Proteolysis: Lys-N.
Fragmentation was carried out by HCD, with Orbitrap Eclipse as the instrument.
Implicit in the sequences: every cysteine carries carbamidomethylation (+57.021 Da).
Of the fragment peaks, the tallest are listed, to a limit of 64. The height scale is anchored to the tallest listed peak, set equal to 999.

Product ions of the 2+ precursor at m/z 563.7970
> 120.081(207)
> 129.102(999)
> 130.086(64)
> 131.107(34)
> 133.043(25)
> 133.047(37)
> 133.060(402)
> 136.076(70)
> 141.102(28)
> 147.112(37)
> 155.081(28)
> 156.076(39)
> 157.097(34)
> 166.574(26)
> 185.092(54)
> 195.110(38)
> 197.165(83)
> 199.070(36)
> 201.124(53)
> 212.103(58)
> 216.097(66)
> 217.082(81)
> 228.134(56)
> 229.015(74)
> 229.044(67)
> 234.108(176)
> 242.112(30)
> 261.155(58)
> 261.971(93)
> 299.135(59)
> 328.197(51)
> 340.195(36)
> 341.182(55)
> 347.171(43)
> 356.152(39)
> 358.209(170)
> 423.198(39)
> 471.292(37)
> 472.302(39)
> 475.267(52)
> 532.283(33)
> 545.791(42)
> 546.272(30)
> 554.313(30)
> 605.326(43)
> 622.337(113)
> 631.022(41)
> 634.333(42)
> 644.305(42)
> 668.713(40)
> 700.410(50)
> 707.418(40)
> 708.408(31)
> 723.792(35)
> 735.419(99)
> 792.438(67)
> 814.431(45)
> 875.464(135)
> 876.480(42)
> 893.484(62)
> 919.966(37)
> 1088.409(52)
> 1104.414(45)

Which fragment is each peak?
133.060  y1
234.108  y2
328.197  b3
475.267  b4
622.337  b5
735.419  b6
792.438  b7
893.484  b8
216.097  y2-H2O
217.082  y2-NH3
707.418  a6
347.171  internal AQF
120.081  F immonium

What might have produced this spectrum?
KAQFFLGTTN
ID confidence: very high

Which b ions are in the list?
b3, b4, b5, b6, b7 and b8.

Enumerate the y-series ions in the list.
y1 and y2.

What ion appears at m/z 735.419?
m/z 735.419 = b6; the first 6 residues (KAQFFL), charge 1+.